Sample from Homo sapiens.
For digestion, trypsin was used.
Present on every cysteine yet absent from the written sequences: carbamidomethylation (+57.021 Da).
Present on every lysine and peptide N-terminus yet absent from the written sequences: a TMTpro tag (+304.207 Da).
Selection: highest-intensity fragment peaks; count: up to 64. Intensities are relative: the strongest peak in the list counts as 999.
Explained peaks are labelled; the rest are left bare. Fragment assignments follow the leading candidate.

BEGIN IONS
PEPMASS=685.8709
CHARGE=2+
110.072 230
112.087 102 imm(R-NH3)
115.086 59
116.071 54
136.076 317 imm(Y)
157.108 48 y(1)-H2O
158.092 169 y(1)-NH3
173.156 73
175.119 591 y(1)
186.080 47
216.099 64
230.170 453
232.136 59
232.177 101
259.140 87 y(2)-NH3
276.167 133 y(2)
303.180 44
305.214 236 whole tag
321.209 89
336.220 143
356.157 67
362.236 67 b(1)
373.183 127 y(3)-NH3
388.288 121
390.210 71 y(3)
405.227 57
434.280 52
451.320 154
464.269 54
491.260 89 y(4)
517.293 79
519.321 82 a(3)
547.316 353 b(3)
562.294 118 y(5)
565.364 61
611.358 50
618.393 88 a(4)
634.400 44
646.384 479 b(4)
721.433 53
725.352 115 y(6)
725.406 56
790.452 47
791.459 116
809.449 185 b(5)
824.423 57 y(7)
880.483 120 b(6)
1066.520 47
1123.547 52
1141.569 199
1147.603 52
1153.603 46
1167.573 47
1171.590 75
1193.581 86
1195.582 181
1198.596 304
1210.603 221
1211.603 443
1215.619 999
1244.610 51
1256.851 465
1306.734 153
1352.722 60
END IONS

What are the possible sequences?
GGQVYATNTR
Confidence: 99%
Other possibilities: none

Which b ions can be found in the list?
b1, b3, b4, b5 and b6.

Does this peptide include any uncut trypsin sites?
Zero missed sites.

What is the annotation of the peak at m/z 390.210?
The annotation at m/z 390.210 is y(3), which stands for the last 3 residues (NTR), charge 1+.